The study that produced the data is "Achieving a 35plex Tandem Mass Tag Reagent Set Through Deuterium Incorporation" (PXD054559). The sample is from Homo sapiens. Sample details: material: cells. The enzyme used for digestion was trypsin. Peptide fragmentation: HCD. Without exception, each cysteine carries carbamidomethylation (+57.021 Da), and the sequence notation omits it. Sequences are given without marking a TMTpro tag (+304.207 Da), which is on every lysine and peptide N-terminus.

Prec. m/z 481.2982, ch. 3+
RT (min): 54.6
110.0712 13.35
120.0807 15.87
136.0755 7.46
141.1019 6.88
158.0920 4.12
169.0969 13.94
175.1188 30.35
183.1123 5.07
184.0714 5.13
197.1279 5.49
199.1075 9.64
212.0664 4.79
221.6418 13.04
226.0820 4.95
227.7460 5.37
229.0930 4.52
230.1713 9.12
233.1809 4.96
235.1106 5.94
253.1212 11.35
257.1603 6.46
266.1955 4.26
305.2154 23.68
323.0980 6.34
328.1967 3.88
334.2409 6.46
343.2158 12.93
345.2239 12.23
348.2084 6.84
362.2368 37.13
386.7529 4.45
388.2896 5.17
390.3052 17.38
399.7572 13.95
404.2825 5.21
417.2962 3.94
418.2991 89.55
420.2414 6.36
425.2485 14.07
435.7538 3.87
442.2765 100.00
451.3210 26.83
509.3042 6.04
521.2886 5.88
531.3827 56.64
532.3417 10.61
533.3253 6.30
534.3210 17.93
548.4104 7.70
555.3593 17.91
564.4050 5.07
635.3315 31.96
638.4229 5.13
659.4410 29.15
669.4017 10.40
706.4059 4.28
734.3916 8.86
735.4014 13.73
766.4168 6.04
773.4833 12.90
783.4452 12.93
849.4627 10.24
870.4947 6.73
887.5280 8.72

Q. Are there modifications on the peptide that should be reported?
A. The answer is no.

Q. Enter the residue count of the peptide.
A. Residues: 10.

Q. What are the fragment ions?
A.
* 141.1019 = internal-PA-CO
* 158.0920 = y_1-NH3+
* 169.0969 = internal-PA
* 175.1188 = y_1+
* 221.6418 = y_4++
* 229.0930 = internal-NN
* 257.1603 = y_2-NH3+
* 305.2154 = whole tag
* 328.1967 = y_3-NH3+
* 345.2239 = y_3+
* 390.3052 = a_1+
* 418.2991 = b_1+
* 425.2485 = y_4-NH3+
* 442.2765 = y_4+
* 531.3827 = b_2+
* 555.3593 = y_5+
* 659.4410 = b_3+
* 669.4017 = y_6+
* 766.4168 = y_7-NH3+
* 773.4833 = b_4+
* 783.4452 = y_7+
* 870.4947 = b_5-NH3+
* 887.5280 = b_5+

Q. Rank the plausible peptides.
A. LLQNNLPAVR, probability 0.99

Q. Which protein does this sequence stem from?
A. T-complex protein 1 subunit epsilon (CCT5, P48643), residues 314 to 323.

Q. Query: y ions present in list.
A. y1, y3, y4, y5, y6 and y7.

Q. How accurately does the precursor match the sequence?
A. Using the theoretical m/z of 481.2985, one obtains an error of -0.7 ppm.

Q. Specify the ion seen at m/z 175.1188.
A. The signal at m/z 175.1188 is annotated y_1+: the last residue (R), charge 1+.